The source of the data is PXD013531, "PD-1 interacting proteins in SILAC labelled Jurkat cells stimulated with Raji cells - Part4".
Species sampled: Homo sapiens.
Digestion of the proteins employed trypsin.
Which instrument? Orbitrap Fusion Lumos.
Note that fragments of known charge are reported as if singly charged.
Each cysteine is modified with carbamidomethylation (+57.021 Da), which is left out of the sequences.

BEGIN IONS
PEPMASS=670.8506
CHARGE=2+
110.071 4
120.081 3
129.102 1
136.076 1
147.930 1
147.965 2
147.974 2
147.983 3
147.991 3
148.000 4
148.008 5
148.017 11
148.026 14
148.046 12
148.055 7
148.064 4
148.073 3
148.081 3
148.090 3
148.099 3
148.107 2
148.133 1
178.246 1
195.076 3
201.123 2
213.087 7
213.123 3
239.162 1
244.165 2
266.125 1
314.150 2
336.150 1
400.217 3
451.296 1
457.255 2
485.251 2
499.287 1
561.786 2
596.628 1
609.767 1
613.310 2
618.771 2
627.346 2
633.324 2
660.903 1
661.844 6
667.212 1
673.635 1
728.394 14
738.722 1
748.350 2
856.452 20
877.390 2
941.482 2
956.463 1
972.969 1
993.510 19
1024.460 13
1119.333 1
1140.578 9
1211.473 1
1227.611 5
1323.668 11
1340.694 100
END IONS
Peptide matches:
* LSFHQTQVSQR[Label:13C(6)15N(4)] [almost certain, 99%]
Modifications: a heavy SILAC label on R11; Formula: C51[13C]6H91N15[15N]4O18; Calculated monoisotopic mass: 1339.6872 Da; Share of listed intensity explained: 57%; Backbone bonds with an ion: 8 of 10; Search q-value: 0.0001; Taxon: Homo sapiens; Neutral mass: 1339.687 Da
What each peak is: [(400.217, "y3"), (499.287, "y4"), (627.346, "y5"), (728.394, "y6"), (856.452, "y7"), (993.510, "y8"), (1140.578, "y9"), (1227.611, "y10"), (201.123, "b2"), (485.251, "b4"), (613.310, "b5"), (941.482, "b8"), (561.786, "y9-H2O^2+"), (457.255, "a4"), (661.844, "prec-H2O^2+"), (1340.694, "prec"), (110.071, "Imm-H"), (120.081, "Imm-F")]